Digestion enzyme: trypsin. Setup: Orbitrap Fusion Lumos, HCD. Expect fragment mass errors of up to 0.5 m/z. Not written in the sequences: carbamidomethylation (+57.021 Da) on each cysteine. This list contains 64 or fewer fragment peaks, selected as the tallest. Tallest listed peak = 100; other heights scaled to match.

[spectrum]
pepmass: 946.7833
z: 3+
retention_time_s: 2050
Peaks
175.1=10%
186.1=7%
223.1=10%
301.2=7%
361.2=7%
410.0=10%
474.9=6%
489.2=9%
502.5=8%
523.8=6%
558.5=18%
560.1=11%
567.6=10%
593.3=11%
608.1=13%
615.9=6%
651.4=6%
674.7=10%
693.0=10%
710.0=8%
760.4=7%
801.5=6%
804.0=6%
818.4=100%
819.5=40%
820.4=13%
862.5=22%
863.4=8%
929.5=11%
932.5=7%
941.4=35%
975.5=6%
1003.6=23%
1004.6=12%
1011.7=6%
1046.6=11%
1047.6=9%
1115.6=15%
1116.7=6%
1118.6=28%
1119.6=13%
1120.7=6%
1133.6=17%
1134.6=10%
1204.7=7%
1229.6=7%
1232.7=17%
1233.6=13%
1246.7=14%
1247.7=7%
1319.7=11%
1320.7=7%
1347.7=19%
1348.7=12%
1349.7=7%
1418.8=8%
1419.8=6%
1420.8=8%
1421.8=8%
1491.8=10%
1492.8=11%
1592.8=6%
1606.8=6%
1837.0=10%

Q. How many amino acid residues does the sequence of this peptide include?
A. Residues: 27.

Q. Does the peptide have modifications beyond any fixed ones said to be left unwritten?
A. No modifications to list.

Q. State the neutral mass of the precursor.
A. By the relation M = (m/z − 1.00728) × 3, M is 2837.328 Da.

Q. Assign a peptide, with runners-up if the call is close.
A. SYGERPGDIASVSTATQDGKPTMQGER, probability 99%

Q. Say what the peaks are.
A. 818.4 (y7), 819.5 (y7 isotope), 1118.6 (y10), 1003.6 (y9), 862.5 (b8), 1347.7 (y12), 558.5 (b11-H2O++), 1232.7 (b12), 1133.6 (b11), 1115.6 (b11-H2O), 1246.7 (y11), 1233.6 (b12 isotope), 608.1 (b12-H2O++), 1119.6 (y10 isotope), 1004.6 (y9 isotope), 1348.7 (y12 isotope), 593.3 (b5), 560.1 (y10++), 1492.8 (b15 isotope), 1046.6 (b10 or y20++), 929.5 (y8-NH3), 1319.7 (b13), 223.1 (a2), 175.1 (y1), 410.0 (y7++), 1491.8 (b15), 1134.6 (b11 isotope), 674.7 (b20+++ or y12++), 567.6 (b11++), 489.2 (y4), 863.4 (b8 isotope), 1420.8 (b14), 1418.8 (y13), 710.0 (y13++), 502.5 (y9++), 1421.8 (b14 isotope), 932.5 (y18++), 1247.7 (y11 isotope), 760.4 (y14++), 1229.6 (y11-NH3), 1320.7 (b13 isotope), 1204.7 (a12), 523.8 (b10++), 1116.7 (b11-H2O isotope), 1592.8 (b16), 1606.8 (y15), 975.5 (b9), 1419.8 (y13 isotope), 651.4 (b13-H2O++), 804.0 (y15++)

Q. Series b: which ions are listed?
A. b5, b8, b9, b10, b11, b12, b13, b14, b15 and b16.